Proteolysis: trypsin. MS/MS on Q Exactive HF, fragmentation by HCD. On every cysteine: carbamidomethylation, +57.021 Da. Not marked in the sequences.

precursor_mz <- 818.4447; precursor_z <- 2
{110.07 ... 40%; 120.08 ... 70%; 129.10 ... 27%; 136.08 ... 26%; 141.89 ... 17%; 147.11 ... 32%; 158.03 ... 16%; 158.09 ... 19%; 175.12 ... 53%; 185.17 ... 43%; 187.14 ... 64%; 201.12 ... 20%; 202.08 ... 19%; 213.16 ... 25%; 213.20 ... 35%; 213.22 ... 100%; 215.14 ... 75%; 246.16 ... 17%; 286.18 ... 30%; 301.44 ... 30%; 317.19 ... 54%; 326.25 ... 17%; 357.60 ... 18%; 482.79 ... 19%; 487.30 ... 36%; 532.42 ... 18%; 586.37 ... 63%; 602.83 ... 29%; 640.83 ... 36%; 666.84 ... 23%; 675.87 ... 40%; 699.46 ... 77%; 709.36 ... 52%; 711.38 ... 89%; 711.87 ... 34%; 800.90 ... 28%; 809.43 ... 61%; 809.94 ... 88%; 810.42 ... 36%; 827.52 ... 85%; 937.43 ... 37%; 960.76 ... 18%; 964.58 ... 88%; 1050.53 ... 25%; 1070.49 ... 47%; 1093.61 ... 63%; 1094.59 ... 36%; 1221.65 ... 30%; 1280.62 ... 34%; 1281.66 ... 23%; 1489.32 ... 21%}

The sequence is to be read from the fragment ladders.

For precursor m/z 818.4447 and charge 2+: neutral mass 1634.875 Da.

Take water plus a proton (19.018) as the start and read the y series from the C-terminus:
y1 175.12: +156.10 = R
y2 246.16: +71.04 = A
y3 317.19: +71.03 = A
y5 487.30: +170.11 = maybe A + V, or G + L/I; order not shown
y6 586.37: +99.07 = V
y7 699.46: +113.09 = L/I
y8 827.52: +128.06 = Q
y9 964.58: +137.06 = H
y10 1093.61: +129.03 = E
y11 1221.65: +128.04 = Q
Subtracting the last y ion from MH+: 414.23 = unidentified residues

Starting from a proton (1.007), the b series reads from the N-terminus:
b2 215.14: +214.13 = maybe L/I + T; order not shown
b3 286.18: +71.04 = A
b ion 937.43: +651.25 = unidentified residues
b ion 1050.53: +113.10 = L/I

The complement of y 1221.65 lies 129.06 from b 286.18: E

What the steps support is [gap 214.13]AEQEHQLV[gap 170.11]AAR; they leave the rest open. L = Leu or Ile.

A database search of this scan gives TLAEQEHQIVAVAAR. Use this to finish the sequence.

TL weighs 214.132, for the gap of 214.13.
AV weighs 170.106, for the gap of 170.11.
Calculated mass 1634.874 Da; observed 1634.875 Da.

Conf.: 99%
Marked peaks:
175.12 y1
246.16 y2
317.19 y3
487.30 y5
586.37 y6
699.46 y7
827.52 y8
964.58 y9
482.79 y9²⁺
1093.61 y10
1221.65 y11
675.87 y12²⁺
711.38 y13²⁺
215.14 b2
286.18 b3
937.43 b8
1050.53 b9
158.09 y1-NH3
602.83 y11-NH3²⁺
187.14 a2
809.43 precursor-H2O²⁺
809.94 precursor-NH3²⁺
185.17 int IV-CO
213.16 int IV
110.07 H immonium